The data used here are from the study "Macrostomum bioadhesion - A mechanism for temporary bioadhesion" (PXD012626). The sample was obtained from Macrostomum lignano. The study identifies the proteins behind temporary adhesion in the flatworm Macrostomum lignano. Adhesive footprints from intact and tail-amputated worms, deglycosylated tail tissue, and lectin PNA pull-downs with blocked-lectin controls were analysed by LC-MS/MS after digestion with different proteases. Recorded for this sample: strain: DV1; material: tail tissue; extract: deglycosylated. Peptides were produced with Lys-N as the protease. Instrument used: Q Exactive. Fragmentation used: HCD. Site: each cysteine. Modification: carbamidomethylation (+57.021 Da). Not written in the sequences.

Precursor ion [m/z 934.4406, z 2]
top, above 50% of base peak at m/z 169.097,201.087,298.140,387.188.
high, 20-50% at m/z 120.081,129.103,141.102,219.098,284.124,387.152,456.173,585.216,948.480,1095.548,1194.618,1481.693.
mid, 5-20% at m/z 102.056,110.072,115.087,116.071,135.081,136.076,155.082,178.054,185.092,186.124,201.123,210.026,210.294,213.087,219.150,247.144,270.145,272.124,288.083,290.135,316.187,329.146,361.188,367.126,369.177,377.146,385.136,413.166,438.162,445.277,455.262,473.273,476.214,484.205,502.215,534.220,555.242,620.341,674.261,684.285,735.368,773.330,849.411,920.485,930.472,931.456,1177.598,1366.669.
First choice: KSGSIFDNVFVGDDPAEA
Reliability: confident
Mods: none
Molecular formula: C82H122N20O30
Calculated mass: 1866.8636 Da
Precursor error: +1.6 ppm
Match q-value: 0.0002
Measured neutral mass: 1866.867 Da
Peak labels: 102.06 [immonium E]; 120.08 [immonium F]; 141.10 [PA-CO internal]; 169.10 [PA internal]; 185.09 [DP-CO internal]; 201.09 [y2-H2O+]; 201.12 [SI internal]; 213.09 [DP internal]; 219.10 [y2+]; 219.15 [VF-CO internal]; 247.14 [VF internal]; 272.12 [y3-H2O+]; 284.12 [DPA internal]; 288.08 [GDD internal]; 290.14 [y3+]; 298.14 [PAE internal]; 329.15 [DNV internal]; 361.19 [NVF internal]; 369.18 [y4-H2O+]; 377.15 [FDN internal]; 385.14 [GDDP internal]; 387.15 [VGDD internal]; 387.19 [y4+]; 413.17 [DPAE internal]; 445.28 [a5+]; 455.26 [b5-H2O+]; 473.27 [b5+]; 476.21 [FDNV internal]; 484.21 [y5-H2O+]; 502.22 [y5+]; 620.34 [b6+]; 674.26 [y7+]; 735.37 [b7+]; 773.33 [y8+]; 849.41 [b8+]; 920.49 [a9+]; 930.47 [b9-H2O+]; 931.46 [b9-NH3+]; 948.48 [b9+]; 1095.55 [b10+]; 1177.60 [b11-NH3+]; 1194.62 [b11+]; 1366.67 [b13+]; 1481.69 [b14+]